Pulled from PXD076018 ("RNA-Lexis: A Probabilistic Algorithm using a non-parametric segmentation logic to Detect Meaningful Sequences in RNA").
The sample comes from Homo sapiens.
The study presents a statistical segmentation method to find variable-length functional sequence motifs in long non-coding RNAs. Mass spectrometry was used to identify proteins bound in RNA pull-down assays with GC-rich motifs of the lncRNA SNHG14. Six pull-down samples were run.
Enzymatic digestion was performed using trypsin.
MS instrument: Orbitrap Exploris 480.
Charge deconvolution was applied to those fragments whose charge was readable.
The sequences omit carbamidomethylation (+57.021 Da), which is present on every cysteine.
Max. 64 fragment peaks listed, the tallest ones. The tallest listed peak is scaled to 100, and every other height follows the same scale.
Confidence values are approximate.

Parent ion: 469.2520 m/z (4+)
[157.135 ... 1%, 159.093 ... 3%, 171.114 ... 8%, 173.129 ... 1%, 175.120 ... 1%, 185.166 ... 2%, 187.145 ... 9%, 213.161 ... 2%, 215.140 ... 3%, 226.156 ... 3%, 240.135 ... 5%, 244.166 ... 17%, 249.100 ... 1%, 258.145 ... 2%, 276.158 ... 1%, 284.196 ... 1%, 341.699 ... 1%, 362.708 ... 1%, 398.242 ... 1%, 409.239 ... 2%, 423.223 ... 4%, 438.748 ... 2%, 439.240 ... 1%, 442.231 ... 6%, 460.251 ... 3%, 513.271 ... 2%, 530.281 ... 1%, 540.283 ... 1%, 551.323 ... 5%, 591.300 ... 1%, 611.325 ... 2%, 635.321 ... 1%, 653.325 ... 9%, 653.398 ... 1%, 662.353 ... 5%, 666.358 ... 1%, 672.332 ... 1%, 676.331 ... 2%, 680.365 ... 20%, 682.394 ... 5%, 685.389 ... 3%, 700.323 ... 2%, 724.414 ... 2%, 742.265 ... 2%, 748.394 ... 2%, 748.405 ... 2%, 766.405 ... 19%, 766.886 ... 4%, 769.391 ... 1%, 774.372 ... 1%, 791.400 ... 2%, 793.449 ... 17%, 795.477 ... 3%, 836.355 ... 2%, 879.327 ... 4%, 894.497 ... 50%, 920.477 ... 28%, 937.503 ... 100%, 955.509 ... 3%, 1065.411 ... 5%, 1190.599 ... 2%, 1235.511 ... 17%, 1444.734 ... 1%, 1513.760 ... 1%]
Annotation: 244.17 = y2 +PK | 685.39 = y6 | 460.25 = y8(2+) +YA | 766.41 = y13(2+) | 682.39 = b6 | 341.70 = b6(2+) | 795.48 = b7 +L | 398.24 = b7(2+) | 955.51 = b8 +C | 226.16 = y2-H2O | 1513.76 = y13-H2O | 937.50 = b8-H2O | 635.32 = b11-NH3(2+) | 442.23 = internal PTKD
Sequences that fit:
  VSRPLELCYAPTKDPK 90%
Elemental formula: C83H136N22O25S
Theoretical neutral mass: 1872.9768 Da
Precursor mass error: +1.1 ppm
Matched intensity: 40%
Neutral mass: 1872.979 Da